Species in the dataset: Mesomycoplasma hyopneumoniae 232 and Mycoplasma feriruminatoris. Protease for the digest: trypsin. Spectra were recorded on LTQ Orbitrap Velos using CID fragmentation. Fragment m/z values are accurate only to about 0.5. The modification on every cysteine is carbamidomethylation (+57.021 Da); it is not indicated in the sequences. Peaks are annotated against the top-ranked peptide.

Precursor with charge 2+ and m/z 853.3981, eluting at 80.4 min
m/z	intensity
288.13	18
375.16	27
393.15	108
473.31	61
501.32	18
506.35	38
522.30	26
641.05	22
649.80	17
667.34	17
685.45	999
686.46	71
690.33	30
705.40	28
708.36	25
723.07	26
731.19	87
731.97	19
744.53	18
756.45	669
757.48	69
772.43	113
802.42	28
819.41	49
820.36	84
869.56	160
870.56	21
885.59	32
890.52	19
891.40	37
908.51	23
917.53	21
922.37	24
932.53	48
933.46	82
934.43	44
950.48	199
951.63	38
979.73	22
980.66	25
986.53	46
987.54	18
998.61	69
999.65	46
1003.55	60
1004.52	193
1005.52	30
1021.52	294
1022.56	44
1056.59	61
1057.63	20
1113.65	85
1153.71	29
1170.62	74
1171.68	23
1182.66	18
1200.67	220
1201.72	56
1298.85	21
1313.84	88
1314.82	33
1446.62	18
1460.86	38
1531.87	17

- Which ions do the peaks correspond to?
  375.16 = y3, 522.30 = y4, 685.45 = y5, 772.43 = y6, 885.59 = y7, 1056.59 = y9, 1170.62 = y10, 731.19 = y12^2, 934.43 = b8, 1021.52 = b9, 1446.62 = b12, 1153.71 = y10-NH3, 690.33 = b6-NH3, 917.53 = b8-NH3, 1003.55 = b9-H2O, 1004.52 = b9-NH3, 686.46 = y5 M+1, 1005.52 = b9-NH3 M+1, 1022.56 = b9 M+1, 1057.63 = y9 M+1, 1171.68 = y10 M+1

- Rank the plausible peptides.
  DEYQNGNLSYFDLK [good, 90%]

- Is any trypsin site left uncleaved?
  None.

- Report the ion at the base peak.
  At m/z 685.45 the ion is y5, which denotes the last 5 residues (YFDLK), charge 1+.

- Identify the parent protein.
  Uncharacterized protein (mhp385, Q600R9, Mesomycoplasma hyopneumoniae), residues 70 to 83.

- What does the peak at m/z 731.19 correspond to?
  m/z: 731.19 | Ion: y12^2 | Description: the last 12 residues (YQNGNLSYFDLK), charge 2+